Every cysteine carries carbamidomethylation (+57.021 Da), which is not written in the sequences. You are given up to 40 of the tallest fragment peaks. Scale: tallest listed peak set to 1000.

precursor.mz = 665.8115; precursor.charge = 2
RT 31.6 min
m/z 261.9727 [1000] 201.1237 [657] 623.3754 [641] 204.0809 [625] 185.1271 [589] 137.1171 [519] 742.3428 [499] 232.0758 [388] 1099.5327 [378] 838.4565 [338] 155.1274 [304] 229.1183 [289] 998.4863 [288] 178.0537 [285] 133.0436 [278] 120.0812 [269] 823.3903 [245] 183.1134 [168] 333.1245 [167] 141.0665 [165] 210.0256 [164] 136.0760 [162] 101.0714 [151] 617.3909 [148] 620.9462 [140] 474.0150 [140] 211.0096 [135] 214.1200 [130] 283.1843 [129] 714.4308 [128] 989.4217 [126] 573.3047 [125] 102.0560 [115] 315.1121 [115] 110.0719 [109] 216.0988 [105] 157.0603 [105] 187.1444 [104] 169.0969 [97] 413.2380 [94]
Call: CATCSQPILDR(+10) (secure, 99%)
PTMs: a heavy SILAC label on R11; Calculated monoisotopic mass: 1329.6045 Da; Precursor mass error: +3.0 ppm; Share of listed intensity explained: 38%; Bond coverage: 6 of 10; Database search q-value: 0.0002; Protein: Thyroid receptor-interacting protein 6 (TRIP6, Q15654); Location: 339-349
Peak labels: 185.13 = y1; 413.24 = y3; 623.38 = y5; 838.46 = y7; 998.49 = y8; 1099.53 = y9; 232.08 = b2; 333.12 = b3; 315.11 = b3-H2O; 133.04 = a1; 204.08 = a2; 101.07 = immonium Q

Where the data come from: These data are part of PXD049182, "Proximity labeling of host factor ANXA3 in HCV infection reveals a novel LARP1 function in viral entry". The sample: organism: Homo sapiens; hepatitis C virus; strain: Huh7.5; material: cell lysate streptavidin pull-down; extract: biotinylated proteins, streptavidin enrichment, in-gel trypsin digest. Enzymatic digestion was performed using trypsin. The spectra come from Q Exactive, and fragmentation was by HCD.